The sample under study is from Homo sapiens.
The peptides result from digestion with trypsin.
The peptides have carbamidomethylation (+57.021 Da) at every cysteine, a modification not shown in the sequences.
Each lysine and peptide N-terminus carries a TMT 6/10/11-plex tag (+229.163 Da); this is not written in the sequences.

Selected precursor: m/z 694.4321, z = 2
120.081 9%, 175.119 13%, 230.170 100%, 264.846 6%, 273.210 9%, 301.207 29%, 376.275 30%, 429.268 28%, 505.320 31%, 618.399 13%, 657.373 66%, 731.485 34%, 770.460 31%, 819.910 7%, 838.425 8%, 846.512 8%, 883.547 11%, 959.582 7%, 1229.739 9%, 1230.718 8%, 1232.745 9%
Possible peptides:
  AQLDLIEK (0.99)
Elemental formula: C57[13C]8H112N12[15N]2O18 | Calculated monoisotopic mass: 1386.8488 Da | Mass error: +0.6 ppm | Intensity explained: 85% | Bonds covered: 7 of 7 | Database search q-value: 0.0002 | Precursor neutral mass: 1386.850 Da | Peptide ends: one end was not made by the enzyme
Identified fragments:
376.275,y1
505.320,y2
618.399,y3
731.485,y4
846.512,y5
959.582,y6
301.207,b1
429.268,b2
657.373,b4
770.460,b5
883.547,b6
273.210,a1
230.170,intact tag